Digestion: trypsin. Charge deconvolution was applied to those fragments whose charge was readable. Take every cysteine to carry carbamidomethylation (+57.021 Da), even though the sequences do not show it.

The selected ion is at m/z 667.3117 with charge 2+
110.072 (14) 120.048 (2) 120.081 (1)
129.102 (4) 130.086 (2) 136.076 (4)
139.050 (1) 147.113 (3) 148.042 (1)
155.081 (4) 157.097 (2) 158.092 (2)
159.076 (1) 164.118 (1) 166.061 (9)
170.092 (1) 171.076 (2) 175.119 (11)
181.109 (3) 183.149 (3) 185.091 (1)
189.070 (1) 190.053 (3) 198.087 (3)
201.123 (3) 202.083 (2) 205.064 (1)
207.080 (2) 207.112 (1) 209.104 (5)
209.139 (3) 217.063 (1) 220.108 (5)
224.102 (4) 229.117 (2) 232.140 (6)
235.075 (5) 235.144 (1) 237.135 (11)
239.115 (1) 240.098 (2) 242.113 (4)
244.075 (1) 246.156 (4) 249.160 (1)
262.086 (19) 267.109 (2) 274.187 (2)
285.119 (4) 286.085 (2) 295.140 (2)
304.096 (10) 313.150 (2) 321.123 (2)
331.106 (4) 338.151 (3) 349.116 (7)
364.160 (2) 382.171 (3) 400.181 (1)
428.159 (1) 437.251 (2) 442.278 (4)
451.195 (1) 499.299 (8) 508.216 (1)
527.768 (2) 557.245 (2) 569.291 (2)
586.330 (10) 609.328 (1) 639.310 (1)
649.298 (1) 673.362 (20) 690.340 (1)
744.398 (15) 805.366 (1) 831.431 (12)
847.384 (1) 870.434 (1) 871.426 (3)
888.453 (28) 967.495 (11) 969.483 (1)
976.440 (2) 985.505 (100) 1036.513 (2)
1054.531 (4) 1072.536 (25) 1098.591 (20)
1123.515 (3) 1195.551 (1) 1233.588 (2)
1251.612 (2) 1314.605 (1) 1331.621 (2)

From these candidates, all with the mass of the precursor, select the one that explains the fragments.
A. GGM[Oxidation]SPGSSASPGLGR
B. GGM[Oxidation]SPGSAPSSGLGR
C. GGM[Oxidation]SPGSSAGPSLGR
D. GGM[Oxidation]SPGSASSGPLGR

Final answer: D, GGM[Oxidation]SPGSASSGPLGR.

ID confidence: almost certain, 99%
Fragment assignments:
155.081,int(PG)
157.097,int(SP-CO)
158.092,y1-NH3
159.076,int(SA)
175.119,y1
185.091,int(SP)
198.087,b3-CH4SO
205.064,int(GM[Oxidation])
207.080,int(M[Oxidation]S-CO)
217.063,int(M[Oxidation]S-H2O)
224.102,int(SPG-H2O)
232.140,y2
235.075,int(M[Oxidation]S)
242.113,int(SPG)
244.075,b3-H2O
262.086,b3
285.119,b4-CH4SO
313.150,int(PGSA)
321.123,a4
331.106,b4-H2O
349.116,b4
382.171,b5-CH4SO
400.181,int(PGSAS)
428.159,b5-H2O
442.278,y4
499.299,y5
527.768,y12-H2O++
586.330,y6
673.362,y7
744.398,y8
831.431,y9
870.434,y10-H2O
871.426,y10-NH3
888.453,y10
967.495,y11-H2O
985.505,y11
1054.531,y12-H2O
1072.536,y12